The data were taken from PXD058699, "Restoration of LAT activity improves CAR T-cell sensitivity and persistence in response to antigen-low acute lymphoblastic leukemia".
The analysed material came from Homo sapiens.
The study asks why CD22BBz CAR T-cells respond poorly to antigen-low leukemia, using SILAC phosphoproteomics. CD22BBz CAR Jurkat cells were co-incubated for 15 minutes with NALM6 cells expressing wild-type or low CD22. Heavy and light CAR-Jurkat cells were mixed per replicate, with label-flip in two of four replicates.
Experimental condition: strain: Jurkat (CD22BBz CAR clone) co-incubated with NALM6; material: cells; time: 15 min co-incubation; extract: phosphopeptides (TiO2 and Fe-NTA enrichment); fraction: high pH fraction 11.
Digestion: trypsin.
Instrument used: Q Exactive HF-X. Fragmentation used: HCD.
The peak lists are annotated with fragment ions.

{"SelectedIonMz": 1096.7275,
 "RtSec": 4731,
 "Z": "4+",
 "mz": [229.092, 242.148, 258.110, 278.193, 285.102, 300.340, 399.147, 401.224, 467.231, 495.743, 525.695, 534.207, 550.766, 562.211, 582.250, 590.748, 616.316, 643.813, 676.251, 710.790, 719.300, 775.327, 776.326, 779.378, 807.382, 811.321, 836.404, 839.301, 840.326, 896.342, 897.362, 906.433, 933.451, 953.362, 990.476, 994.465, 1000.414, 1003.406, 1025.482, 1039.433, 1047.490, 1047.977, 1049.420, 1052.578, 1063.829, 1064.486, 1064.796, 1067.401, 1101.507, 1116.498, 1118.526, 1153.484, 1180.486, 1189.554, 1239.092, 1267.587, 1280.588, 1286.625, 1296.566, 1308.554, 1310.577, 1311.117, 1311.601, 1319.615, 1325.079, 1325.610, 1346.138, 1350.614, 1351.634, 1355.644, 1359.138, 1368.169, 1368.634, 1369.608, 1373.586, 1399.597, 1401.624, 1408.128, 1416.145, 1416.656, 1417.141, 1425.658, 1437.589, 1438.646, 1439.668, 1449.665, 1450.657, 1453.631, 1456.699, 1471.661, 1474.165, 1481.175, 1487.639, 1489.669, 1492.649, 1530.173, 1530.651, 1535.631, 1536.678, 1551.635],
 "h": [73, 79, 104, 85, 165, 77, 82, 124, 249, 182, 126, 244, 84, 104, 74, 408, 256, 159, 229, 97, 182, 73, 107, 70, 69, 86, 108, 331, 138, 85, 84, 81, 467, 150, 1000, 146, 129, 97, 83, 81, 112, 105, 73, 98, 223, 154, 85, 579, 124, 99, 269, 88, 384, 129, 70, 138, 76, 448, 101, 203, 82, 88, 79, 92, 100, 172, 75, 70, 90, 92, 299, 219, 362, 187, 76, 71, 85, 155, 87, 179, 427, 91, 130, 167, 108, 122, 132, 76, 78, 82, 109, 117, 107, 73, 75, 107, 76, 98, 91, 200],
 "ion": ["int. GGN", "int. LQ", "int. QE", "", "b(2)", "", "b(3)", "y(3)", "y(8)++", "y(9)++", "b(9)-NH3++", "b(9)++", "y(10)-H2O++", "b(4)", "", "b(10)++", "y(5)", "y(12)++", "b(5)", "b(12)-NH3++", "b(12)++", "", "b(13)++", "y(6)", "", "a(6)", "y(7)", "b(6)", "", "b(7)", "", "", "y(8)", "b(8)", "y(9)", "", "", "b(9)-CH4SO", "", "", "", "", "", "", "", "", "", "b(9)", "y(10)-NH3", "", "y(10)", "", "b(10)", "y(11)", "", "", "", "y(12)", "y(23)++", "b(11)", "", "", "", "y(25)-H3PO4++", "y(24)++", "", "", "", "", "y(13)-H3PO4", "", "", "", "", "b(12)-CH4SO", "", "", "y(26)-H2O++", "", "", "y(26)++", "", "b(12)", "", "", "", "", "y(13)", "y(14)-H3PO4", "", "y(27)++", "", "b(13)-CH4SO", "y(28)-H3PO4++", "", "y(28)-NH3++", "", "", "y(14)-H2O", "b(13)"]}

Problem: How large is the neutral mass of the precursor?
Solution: 4382.881 Da, i.e. (m/z − 1.00728) × 4.

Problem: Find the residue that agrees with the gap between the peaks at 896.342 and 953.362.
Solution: The gap comes to 57.020. The residue that fits is glycine (G), residue mass 57.021.

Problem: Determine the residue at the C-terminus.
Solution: The residue is arginine (R).

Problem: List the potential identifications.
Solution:
1) M(ox)HNYNYGGNLQENPSGPSLMHGQTWTS(ph)PAQGPGYSQGYR(+6): 90%

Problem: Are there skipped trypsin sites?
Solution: There are none.

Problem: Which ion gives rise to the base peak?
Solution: m/z 990.476 is assigned as y(9), that is, the last 9 residues (GPGYSQGYR), charge 1+.

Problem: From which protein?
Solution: Cyclin-dependent kinase 13 (CDK13, Q14004), residues 1457 to 1495.

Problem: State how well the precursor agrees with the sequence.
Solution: The calculated m/z equals 1096.7231; accordingly, the error equals +4.1 ppm.